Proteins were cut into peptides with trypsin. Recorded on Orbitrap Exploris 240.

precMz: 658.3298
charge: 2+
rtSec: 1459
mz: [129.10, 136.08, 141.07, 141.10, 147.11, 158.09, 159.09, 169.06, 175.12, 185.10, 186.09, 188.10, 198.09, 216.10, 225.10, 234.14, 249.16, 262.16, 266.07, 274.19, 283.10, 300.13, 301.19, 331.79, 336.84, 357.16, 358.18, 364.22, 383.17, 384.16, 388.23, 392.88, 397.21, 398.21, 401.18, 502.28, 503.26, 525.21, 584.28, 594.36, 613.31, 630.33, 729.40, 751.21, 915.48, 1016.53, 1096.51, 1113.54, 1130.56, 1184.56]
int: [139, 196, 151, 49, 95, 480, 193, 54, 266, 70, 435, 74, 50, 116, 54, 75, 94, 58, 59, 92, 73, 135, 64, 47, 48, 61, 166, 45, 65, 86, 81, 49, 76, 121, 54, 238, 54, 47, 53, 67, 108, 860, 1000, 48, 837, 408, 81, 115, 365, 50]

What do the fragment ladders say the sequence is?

The precursor is at m/z 658.3298, its charge is 2+, and its neutral mass is 1314.645 Da.

y ladder, read from the C-terminal end, beginning with water plus a proton (19.018):
y1 175.12: +156.10 = R
y2 274.19: +99.07 = V
y3 388.23: +114.04 = N
y4 502.28: +114.05 = N
y5 630.33: +128.05 = Q
y6 729.40: +99.07 = V
y7 915.48: +186.08 = W
y8 1016.53: +101.05 = T
y9 1130.56: +114.03 = N
Gap between the last y ion and the whole peptide (MH+): 185.09 = a mass that would fit A + N, or G + Q

b series read N-terminus first; origin at a proton (1.007):
b2 186.09: +185.08 = a mass that would fit A + N, or G + Q
b3 300.13: +114.04 = N
b4 401.18: +101.05 = T

These singly charged ions give only part of the sequence: [185.08]NTWVQNNVR.

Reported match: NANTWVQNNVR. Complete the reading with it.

NA weighs 185.080, for the gap of 185.08.
The whole peptide comes to 1314.643 Da, against 1314.645 measured.

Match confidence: confident
Fragment assignments: 175.12 -> y1; 274.19 -> y2; 388.23 -> y3; 502.28 -> y4; 630.33 -> y5; 729.40 -> y6; 915.48 -> y7; 1016.53 -> y8; 1130.56 -> y9; 186.09 -> b2; 300.13 -> b3; 401.18 -> b4; 613.31 -> y5-NH3; 1113.54 -> y9-NH3; 169.06 -> b2-NH3; 283.10 -> b3-NH3; 383.17 -> b4-H2O; 158.09 -> a2; 188.10 -> internal-NT-CO; 198.09 -> internal-NT-H2O; 216.10 -> internal-NT; 159.09 -> Imm-W